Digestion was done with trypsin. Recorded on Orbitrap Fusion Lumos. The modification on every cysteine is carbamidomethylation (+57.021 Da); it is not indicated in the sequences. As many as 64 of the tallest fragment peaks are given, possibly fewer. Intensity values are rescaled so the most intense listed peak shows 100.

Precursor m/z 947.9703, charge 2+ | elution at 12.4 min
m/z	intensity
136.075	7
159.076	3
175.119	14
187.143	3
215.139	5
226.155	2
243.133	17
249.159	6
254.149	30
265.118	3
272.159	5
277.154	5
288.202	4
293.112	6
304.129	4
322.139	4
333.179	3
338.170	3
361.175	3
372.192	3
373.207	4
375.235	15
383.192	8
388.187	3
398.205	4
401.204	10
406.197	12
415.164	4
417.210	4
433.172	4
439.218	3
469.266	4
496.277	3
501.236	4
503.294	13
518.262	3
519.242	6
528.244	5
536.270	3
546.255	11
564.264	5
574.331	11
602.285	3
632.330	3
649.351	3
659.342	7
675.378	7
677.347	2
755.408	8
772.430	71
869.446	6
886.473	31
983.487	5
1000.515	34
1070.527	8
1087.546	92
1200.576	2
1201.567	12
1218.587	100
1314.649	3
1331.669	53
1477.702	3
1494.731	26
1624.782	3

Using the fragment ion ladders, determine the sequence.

The precursor's neutral mass is 1893.926 Da, given m/z 947.9703 and charge 2+.

Reading from the C-terminal end, the y series starts at water plus a proton (19.018):
y1 175.119: +156.101 = R
y2 288.202: +113.083 = L/I
y3 375.235: +87.033 = S
y4 503.294: +128.059 = Q
y5 574.331: +71.037 = A
y6 675.378: +101.047 = T
y7 772.430: +97.052 = P
y8 886.473: +114.043 = N
y9 1000.515: +114.042 = N
y10 1087.546: +87.031 = S
y11 1218.587: +131.041 = M
y12 1331.669: +113.082 = L/I
y13 1494.731: +163.062 = Y
Remaining mass between the last y ion and MH+: 400.20 = an unassigned stretch

b series, read from the N-terminus, starting from a proton (1.007):
b2 159.076: +158.069 = perhaps A + S, or G + T (order unknown)
b3 272.159: +113.083 = L/I
b4 401.204: +129.045 = E
b5 564.264: +163.060 = Y
b6 677.347: +113.083 = L/I

From these steps alone: (158.069 Da)LEYLMSNNPTAQSLR. Read L as L or I.

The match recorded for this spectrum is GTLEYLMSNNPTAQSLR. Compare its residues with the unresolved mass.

- GT: calculated 158.069, observed 158.069
Calculated mass 1893.925 Da; observed 1893.926 Da.

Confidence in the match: confident, 99%
Annotation: y1 = 175.119; y2 = 288.202; y3 = 375.235; y4 = 503.294; y5 = 574.331; y6 = 675.378; y7 = 772.430; y8 = 886.473; y9 = 1000.515; y10 = 1087.546; y11 = 1218.587; y12 = 1331.669; y13 = 1494.731; b2 = 159.076; b3 = 272.159; b4 = 401.204; b5 = 564.264; b6 = 677.347; y7-NH3 = 755.408; y8-NH3 = 869.446; y9-NH3 = 983.487; y10-NH3 = 1070.527; y11-H2O = 1200.576; y11-NH3 = 1201.567; y12-NH3 = 1314.649; y13-NH3 = 1477.702; b3-H2O = 254.149; b4-H2O = 383.192; b5-H2O = 546.255; b6-H2O = 659.342; a4 = 373.207; a5 = 536.270; a6 = 649.351; internal TL-CO = 187.143; internal TL = 215.139; internal LE = 243.133; internal YL-CO = 249.159; internal EY-CO = 265.118; internal YL = 277.154; internal EY = 293.112; internal LEY-H2O = 388.187; internal PTAQ = 398.205; internal LEY = 406.197; imm(Y) = 136.075